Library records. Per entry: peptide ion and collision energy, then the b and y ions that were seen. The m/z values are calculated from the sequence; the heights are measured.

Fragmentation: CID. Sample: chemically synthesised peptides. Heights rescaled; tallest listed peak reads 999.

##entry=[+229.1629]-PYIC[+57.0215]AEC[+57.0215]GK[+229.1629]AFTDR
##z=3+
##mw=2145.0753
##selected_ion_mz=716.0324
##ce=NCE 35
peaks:
483.782,10 "y6²⁺";
490.286,50 "b2";
512.293,30 "y7²⁺";
538.262,20 "y4";
592.308,220 "y8²⁺";
603.370,100 "b3";
609.299,50 "y5";
656.829,60 "y9²⁺";
692.348,120 "y10²⁺";
763.401,50 "b4";
769.399,100 "b9²⁺";
772.363,110 "y11²⁺";
804.918,130 "b10²⁺";
828.905,60 "y12²⁺";
834.438,40 "b5";
878.452,90 "b11²⁺";
910.437,70 "y13²⁺";
928.976,60 "b12²⁺";
963.481,150 "b6";
986.489,999 "b13²⁺";
1023.578,20 "y7";
1123.511,20 "b7";
1183.609,20 "y8"

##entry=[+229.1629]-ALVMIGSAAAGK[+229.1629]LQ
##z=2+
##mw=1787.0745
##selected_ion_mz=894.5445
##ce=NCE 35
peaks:
301.207,130 "b1";
414.291,330 "b2";
513.360,500 "b3";
617.418,60 "y3";
644.400,649 "b4";
674.440,280 "y4";
744.445,10 "y13²⁺";
745.477,260 "y5";
757.484,529 "b5";
764.968,889 "b12²⁺";
814.506,230 "b6";
816.514,300 "y6";
821.510,999 "b13²⁺";
887.551,40 "y7";
901.538,90 "b7";
972.575,130 "b8";
974.583,190 "y8";
1031.605,809 "y9";
1043.612,230 "b9";
1114.649,180 "b10";
1144.689,340 "y10";
1171.671,40 "b11";
1275.729,410 "y11";
1374.798,170 "y12";
1487.882,70 "y13"

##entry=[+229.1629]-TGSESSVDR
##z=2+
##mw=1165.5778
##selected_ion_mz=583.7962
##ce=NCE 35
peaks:
175.119,230 "y1";
290.146,10 "y2";
331.218,70 "b1";
388.239,40 "b2";
389.214,20 "y3";
475.271,80 "b3";
476.246,30 "y4";
563.278,430 "y5";
604.314,330 "b4";
691.346,100 "b5";
692.321,40 "y6";
778.378,170 "b6";
779.353,80 "y7";
836.374,200 "y8";
877.446,180 "b7";
992.473,999 "b8"

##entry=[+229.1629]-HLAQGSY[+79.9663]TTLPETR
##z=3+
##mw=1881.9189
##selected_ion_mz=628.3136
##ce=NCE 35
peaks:
251.635,20 "y4²⁺";
276.167,120 "y2";
340.208,90 "b4²⁺";
367.229,60 "b1";
368.719,120 "b5²⁺";
405.209,20 "y3";
412.235,50 "b6²⁺";
480.313,80 "b2";
502.262,999 "y4";
530.739,20 "y8²⁺";
533.750,160 "b7²⁺";
551.350,220 "b3";
574.255,100 "y9²⁺";
584.273,200 "b8²⁺";
602.766,140 "y10²⁺";
615.346,200 "y5";
634.797,60 "b9²⁺";
666.795,110 "y11²⁺";
679.409,240 "b4";
691.339,120 "b10²⁺";
702.314,30 "y12²⁺";
716.394,190 "y6";
736.430,100 "b5";
739.866,10 "b11²⁺";
758.856,10 "y13²⁺";
804.387,40 "b12²⁺";
817.441,210 "y7";
823.462,40 "b6";
854.911,30 "b13²⁺";
1060.471,80 "y8";
1066.492,20 "b7";
1147.503,20 "y9";
1204.525,30 "y10";
1381.672,10 "b10"

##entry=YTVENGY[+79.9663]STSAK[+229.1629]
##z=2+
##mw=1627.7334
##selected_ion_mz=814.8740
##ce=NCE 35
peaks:
265.118,20 "b2";
364.187,50 "b3";
376.276,999 "y1";
447.313,480 "y2";
483.231,60 "y6²⁺";
493.229,220 "b4";
511.741,60 "y7²⁺";
534.345,739 "y3";
568.763,140 "y8²⁺";
607.272,270 "b5";
633.284,260 "y9²⁺";
635.393,430 "y4";
664.294,110 "b6";
682.818,340 "y10²⁺";
722.425,959 "y5";
733.342,420 "y11²⁺";
907.323,260 "b7";
965.454,300 "y6";
994.355,140 "b8";
1022.476,799 "y7";
1095.403,120 "b9";
1136.519,799 "y8";
1182.435,80 "b10";
1253.472,130 "b11";
1265.561,120 "y9";
1364.630,80 "y10"

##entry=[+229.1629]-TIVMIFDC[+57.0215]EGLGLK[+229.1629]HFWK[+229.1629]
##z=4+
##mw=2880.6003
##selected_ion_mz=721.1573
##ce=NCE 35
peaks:
281.681,20 "y2²⁺";
331.218,70 "b1";
355.215,10 "y3²⁺";
376.276,360 "y1";
401.918,50 "y5³⁺";
423.745,130 "y4²⁺";
439.613,30 "y6³⁺";
444.302,90 "b2";
458.620,150 "y7³⁺";
496.315,110 "y8³⁺";
515.322,549 "y9³⁺";
543.370,300 "b3";
558.336,80 "y10³⁺";
562.355,709 "y2";
602.374,310 "y5²⁺";
611.680,350 "y11³⁺";
650.022,270 "y12³⁺";
658.916,240 "y6²⁺";
674.411,739 "b4";
687.427,999 "y7²⁺";
699.045,869 "y13³⁺";
709.423,629 "y3";
725.069,200 "b15³⁺";
736.740,80 "y14³⁺";
743.969,180 "y8²⁺";
772.479,909 "y9²⁺";
774.091,679 "b16³⁺";
780.420,120 "y15³⁺";
787.495,849 "b5";
813.443,170 "y16³⁺";
836.118,80 "b17³⁺";
837.001,470 "y10²⁺";
846.482,340 "y4";
851.137,120 "y17³⁺";
917.016,480 "y11²⁺";
934.563,190 "b6";
974.529,180 "y12²⁺";
1018.570,330 "b14²⁺";
1048.064,340 "y13²⁺";
1049.590,430 "b7";
1087.099,70 "b15²⁺";
1104.606,50 "y14²⁺";
1160.634,20 "b16²⁺";
1209.621,30 "b8";
1253.673,10 "b17²⁺";
1338.663,40 "b9";
1395.685,70 "b10"

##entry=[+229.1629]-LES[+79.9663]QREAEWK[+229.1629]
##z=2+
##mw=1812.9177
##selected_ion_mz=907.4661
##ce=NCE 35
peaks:
343.254,240 "b1";
376.276,539 "y1";
446.242,10 "y5²⁺";
472.297,300 "b2";
524.293,20 "y6²⁺";
562.355,659 "y2";
588.322,70 "y7²⁺";
626.792,40 "b8²⁺";
671.821,100 "y8²⁺";
691.398,120 "y3";
719.832,999 "b9²⁺";
736.343,50 "y9²⁺";
762.435,430 "y4";
767.354,60 "b4";
891.477,240 "y5";
923.455,50 "b5";
1047.578,150 "y6";
1052.498,150 "b6";
1123.535,100 "b7";
1175.637,300 "y7";
1252.577,370 "b8";
1342.635,220 "y8";
1438.656,100 "b9";
1471.678,30 "y9"

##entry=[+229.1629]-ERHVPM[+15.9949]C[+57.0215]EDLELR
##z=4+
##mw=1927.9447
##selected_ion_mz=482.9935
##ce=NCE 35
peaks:
175.119,20 "y1";
265.668,50 "y4²⁺";
288.203,170 "y2";
323.182,20 "y5²⁺";
326.690,20 "b3²⁺";
332.515,100 "b6³⁺";
376.224,240 "b4²⁺";
385.858,80 "b7³⁺";
417.246,300 "y3";
428.872,999 "b8³⁺";
467.719,929 "y7²⁺";
472.220,20 "y11³⁺";
498.268,70 "b6²⁺";
504.909,100 "b10³⁺";
524.254,10 "y12³⁺";
530.330,190 "y4";
547.924,190 "b11³⁺";
578.284,60 "b7²⁺";
585.618,20 "b12³⁺";
589.763,50 "y9²⁺";
642.805,50 "b8²⁺";
645.357,320 "y5";
700.318,410 "b9²⁺";
756.860,40 "b10²⁺";
774.399,20 "y6";
821.382,20 "b11²⁺"

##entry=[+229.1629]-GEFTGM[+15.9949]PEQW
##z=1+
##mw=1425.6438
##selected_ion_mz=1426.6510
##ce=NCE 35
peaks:
416.234,70 "b2";
559.251,90 "y4";
563.303,200 "b3";
664.350,300 "b4";
721.372,509 "b5";
864.356,30 "y7";
868.407,999 "b6";
965.460,20 "b7";
1011.424,60 "y8";
1094.503,410 "b8";
1140.467,40 "y9";
1222.561,959 "b9"